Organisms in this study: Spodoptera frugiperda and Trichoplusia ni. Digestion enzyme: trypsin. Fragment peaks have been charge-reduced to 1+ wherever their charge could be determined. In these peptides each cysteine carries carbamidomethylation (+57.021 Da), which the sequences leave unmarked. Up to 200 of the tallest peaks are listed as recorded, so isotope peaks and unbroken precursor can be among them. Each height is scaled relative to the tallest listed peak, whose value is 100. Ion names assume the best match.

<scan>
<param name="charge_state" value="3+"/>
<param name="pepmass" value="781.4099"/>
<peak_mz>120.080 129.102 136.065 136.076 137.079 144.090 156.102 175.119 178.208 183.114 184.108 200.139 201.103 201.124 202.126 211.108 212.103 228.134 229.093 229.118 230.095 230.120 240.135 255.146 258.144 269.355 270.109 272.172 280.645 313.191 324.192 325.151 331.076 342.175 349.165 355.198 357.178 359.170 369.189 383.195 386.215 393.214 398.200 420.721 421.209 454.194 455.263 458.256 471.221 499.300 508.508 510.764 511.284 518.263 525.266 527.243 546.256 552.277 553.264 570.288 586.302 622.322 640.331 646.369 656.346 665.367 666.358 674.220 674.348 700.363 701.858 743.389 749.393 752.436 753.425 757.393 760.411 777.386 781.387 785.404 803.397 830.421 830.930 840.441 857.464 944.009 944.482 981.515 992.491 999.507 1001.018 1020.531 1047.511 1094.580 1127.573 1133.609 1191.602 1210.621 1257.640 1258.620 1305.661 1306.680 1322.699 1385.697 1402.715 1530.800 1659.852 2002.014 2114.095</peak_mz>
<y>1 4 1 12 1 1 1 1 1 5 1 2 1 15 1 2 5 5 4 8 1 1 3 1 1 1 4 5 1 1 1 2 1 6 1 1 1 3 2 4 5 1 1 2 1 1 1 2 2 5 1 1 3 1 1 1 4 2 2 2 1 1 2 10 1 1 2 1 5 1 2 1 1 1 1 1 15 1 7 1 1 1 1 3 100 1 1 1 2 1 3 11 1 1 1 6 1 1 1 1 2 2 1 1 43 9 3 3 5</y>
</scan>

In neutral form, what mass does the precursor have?
Taking the proton mass 1.00728 off the m/z and then multiplying by 3 gives 2341.208 Da.

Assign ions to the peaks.
175.119 -> y1; 272.172 -> y2; 386.215 -> y3; 499.300 -> y4; 646.369 -> y5; 760.411 -> y6; 857.464 -> y7; 1020.531 -> y8; 510.764 -> y8^2; 1133.609 -> y9; 1305.661 -> y11; 1402.715 -> y12; 701.858 -> y12^2; 1530.800 -> y13; 1659.852 -> y14; 830.421 -> y14^2; 1001.018 -> y17^2; 2114.095 -> y18; 229.118 -> b2; 570.288 -> b5; 1094.580 -> b10; 1322.699 -> b12; 743.389 -> b13^2; 255.146 -> y2-NH3; 369.189 -> y3-NH3; 840.441 -> y7-NH3; 420.721 -> y7-NH3^2; 1385.697 -> y12-NH3; 757.393 -> y13-NH3^2; 211.108 -> b2-H2O; 324.192 -> b3-H2O; 552.277 -> b5-H2O; 553.264 -> b5-NH3; 665.367 -> b6-H2O; 1191.602 -> b11-H2O; 201.124 -> a2; 184.108 -> int. PN-CO; 200.139 -> int. LN-CO; 212.103 -> int. PN; 228.134 -> int. LN; 229.093 -> int. NN; 240.135 -> int. EK-H2O; 258.144 -> int. EK; 270.109 -> int. PGD; 342.175 -> int. LNN; 355.198 -> int. EKP; 357.178 -> int. NIE; 359.170 -> int. PNF; 383.195 -> int. PGDL; 455.263 -> int. LNNI; 471.221 -> int. NNIE; 546.256 -> int. PGDLY; 586.302 -> int. PNFIN; 120.080 -> F immonium; 136.076 -> Y immonium; 137.079 -> Y immonium iso1; 202.126 -> a2 iso1; 230.095 -> int. NN iso1; 230.120 -> b2 iso1; 830.930 -> y14^2 iso1

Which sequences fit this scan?
EVLNNIEKPGDLYPNFINPR
Assignment confidence: 0.99